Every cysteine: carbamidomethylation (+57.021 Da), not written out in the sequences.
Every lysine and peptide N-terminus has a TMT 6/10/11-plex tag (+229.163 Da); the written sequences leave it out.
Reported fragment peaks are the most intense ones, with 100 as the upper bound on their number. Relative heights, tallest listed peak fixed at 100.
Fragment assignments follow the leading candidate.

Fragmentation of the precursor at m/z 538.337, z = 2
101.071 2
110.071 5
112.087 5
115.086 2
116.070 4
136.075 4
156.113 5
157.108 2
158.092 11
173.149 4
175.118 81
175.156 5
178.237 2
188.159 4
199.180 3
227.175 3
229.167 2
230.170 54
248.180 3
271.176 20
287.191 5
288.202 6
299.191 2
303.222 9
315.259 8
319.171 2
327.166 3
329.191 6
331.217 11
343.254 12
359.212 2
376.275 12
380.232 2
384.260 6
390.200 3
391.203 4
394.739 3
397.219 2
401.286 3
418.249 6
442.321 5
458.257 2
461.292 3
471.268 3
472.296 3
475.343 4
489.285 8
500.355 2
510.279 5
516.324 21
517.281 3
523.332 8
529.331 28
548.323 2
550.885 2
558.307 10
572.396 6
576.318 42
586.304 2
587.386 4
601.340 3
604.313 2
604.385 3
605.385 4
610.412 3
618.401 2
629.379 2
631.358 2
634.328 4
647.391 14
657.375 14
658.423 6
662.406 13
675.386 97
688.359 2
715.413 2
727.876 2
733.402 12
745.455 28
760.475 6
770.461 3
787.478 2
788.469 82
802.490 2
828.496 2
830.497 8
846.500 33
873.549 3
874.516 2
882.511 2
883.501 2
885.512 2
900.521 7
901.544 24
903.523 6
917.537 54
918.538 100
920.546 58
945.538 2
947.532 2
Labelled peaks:
112.09	immonium R-NH3
157.11	y1-H2O
158.09	y1-NH3
175.12	y1
199.18	IL-CO internal
227.18	IL internal
230.17	tag ion
271.18	y2-NH3
288.20	y2
303.22	a1
331.22	b1
384.26	y3-NH3
401.29	y3
418.25	b2
461.29	a3
489.29	b3
500.36	y4
529.33	precursor-H2O++
548.32	a4
558.31	b4-H2O
576.32	b4
587.39	y5
647.39	a5
657.38	b5-H2O
658.42	y6
675.39	b5
745.46	y7
760.48	a6
770.46	b6-H2O
788.47	b6
Top hit: TSASVILR (prob. 0.99)
PTMs: only the fixed ones
Bond coverage: 7 of 7
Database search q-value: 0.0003
Protein match: T-complex protein 1 subunit alpha (TCP1, A0ABI7Z4U7)
Taxon: Felis catus
Residues whose order the peaks leave open: none

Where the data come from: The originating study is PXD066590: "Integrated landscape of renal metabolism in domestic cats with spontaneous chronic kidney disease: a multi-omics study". The material is from Felis catus. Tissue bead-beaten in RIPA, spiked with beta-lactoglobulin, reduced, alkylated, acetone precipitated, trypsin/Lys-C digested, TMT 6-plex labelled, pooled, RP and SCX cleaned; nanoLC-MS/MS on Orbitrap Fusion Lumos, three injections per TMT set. Experimental condition: material: kidney cortex. enzyme=trypsin. Acquisition was done on Orbitrap Fusion Lumos.